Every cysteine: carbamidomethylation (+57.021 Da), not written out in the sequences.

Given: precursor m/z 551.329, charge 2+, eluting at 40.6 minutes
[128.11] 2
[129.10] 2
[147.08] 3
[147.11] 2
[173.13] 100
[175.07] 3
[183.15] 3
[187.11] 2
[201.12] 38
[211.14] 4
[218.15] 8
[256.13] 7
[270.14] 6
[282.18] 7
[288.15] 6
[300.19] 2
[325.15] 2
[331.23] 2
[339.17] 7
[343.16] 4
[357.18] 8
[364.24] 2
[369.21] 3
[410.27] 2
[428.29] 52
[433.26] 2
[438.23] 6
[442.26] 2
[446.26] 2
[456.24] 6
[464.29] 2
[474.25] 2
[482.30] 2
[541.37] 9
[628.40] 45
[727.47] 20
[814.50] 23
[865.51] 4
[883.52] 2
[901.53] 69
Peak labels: 147.11 -> y1 +K; 218.15 -> y2 +A; 331.23 -> y3 +L; 428.29 -> y4 +P; 541.37 -> y5 +L; 628.40 -> y6 +S; 727.47 -> y7 +V; 364.24 -> y7++; 814.50 -> y8 +S; 901.53 -> y9 +S; 201.12 -> b2 +SL; 288.15 -> b3 +S; 474.25 -> b5 +SV; 129.10 -> y1-H2O; 410.27 -> y4-H2O; 883.52 -> y9-H2O; 442.26 -> y9-H2O++; 270.14 -> b3-H2O; 357.18 -> b4-H2O; 456.24 -> b5-H2O; 173.13 -> a2; 446.26 -> a5; 147.08 -> internal SS-CO; 175.07 -> internal SS; 183.15 -> internal LP-CO; 187.11 -> internal SV; 211.14 -> internal LP; 282.18 -> internal PLA; 300.19 -> internal VSL
Top hit: SLSSVSLPLAK, 0.99
Modified residues: none
Explained intensity: 92%
Backbone bonds with an ion: 9 of 10
Taxon: Homo sapiens
Stretches of unproven order: S1-L2

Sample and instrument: Organism of origin: Homo sapiens. Fragmentation type: HCD.